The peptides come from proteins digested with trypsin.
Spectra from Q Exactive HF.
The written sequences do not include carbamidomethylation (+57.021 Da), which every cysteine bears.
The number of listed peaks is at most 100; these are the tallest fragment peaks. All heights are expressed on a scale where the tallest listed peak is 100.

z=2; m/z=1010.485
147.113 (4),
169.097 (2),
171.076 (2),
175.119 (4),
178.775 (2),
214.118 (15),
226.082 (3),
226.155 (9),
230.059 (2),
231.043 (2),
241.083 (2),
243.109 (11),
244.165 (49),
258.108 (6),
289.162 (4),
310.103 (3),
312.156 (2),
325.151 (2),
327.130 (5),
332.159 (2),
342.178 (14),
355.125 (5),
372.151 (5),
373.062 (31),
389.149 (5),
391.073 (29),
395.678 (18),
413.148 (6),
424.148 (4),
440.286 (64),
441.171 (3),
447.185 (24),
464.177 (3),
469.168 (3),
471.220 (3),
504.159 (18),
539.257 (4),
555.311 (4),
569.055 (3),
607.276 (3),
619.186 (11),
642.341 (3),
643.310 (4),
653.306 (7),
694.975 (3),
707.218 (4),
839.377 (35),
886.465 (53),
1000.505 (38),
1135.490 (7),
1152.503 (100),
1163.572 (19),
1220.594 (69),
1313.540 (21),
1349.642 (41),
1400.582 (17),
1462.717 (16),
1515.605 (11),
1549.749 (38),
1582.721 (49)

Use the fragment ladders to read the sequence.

Precursor neutral mass is 2018.955 Da (m/z 1010.485, charge state 2+).

For the y series, read from the C-terminus and start from water plus a proton (19.018):
y1 147.113: +128.095 = K
y2 244.165: +97.052 = P
y4 440.286: +196.121 = possibly P + V (order not shown)
y5 555.311: +115.025 = D
y6 642.341: +87.030 = S
y8 886.465: +244.124 = possibly F + P, or L/I + M (order not shown)
y9 1000.505: +114.040 = N
y10 1163.572: +163.067 = Y
y11 1220.594: +57.022 = G
y12 1349.642: +129.048 = E
y13 1462.717: +113.075 = L/I
y14 1549.749: +87.032 = S
From the last y ion to the intact peptide (MH+): 470.21 = a gap that this step does not resolve

Reading from the N-terminal end, the b series starts at a proton (1.007):
b2 214.118: +213.111 = possibly G + R, or N + V (order not shown)
b3 342.178: +128.060 = Q
b4 471.220: +129.042 = E

What the steps support is {213.111}QESLEGYN{244.124}SD{196.121}PK; they leave the rest open. Any L could be I.

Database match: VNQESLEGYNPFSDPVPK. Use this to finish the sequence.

The gap of 213.111 is VN, calculated 213.111.
The gap of 244.124 is PF, calculated 244.121.
The gap of 196.121 is PV, calculated 196.121.
Peptide mass: 2018.959 Da (calculated).

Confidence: 99%
Annotated peaks: y1 (147.11), b2 (214.12), y2-H2O (226.16), int. NQ (243.11), y2 (244.17), int. QE (258.11), int. DPV (312.16), b3-NH3 (325.15), int. PFS (332.16), b3 (342.18), int. NQE (372.15), y4 (440.29), int. PFSD (447.19), int. EGYN (464.18), b4 (471.22), y5 (555.31), y6 (642.34), int. PFSDPV (643.31), y8 (886.47), y9 (1000.51), y10 (1163.57), y11 (1220.59), y12 (1349.64), y13 (1462.72), y14 (1549.75)